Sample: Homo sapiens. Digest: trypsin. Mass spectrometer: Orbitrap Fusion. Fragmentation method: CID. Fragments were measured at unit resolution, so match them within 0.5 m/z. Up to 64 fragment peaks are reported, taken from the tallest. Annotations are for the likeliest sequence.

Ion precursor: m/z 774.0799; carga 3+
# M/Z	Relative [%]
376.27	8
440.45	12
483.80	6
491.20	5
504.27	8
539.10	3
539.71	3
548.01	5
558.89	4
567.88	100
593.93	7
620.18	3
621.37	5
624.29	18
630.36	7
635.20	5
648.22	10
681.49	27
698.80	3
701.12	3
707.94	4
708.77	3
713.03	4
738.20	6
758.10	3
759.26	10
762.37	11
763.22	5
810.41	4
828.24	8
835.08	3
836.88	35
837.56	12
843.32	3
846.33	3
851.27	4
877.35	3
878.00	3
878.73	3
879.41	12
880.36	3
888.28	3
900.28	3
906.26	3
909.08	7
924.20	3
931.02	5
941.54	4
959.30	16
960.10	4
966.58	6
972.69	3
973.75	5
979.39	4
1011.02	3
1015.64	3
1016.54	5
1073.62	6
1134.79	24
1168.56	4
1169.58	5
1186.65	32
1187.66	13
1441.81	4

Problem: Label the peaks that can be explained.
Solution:
  567.88 y8^2
  836.88 y13^2
  1186.65 b11
  681.49 y10^2
  1134.79 y8
  624.29 y9^2
  959.30 b9
  1187.66 b11 iso1
  440.45 y5^2
  879.41 y5
  648.22 b6
  504.27 y2
  376.27 y1
  593.93 b11^2
  909.08 b17^2
  630.36 b6-H2O
  966.58 y6
  1073.62 b10
  738.20 y11^2
  931.02 y15^2
  1168.56 b11-H2O
  960.10 b9 iso1
  1441.81 b14
  880.36 y5 iso1
  846.33 b8
  1011.02 y16^2

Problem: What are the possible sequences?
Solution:
- SVLC[+57.0215]STPTINIPASPFMQK[+229.1629] | firm

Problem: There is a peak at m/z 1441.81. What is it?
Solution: mz=1441.81; ion=b14; description=the first 14 residues (SVLCSTPTINIPAS), charge 1+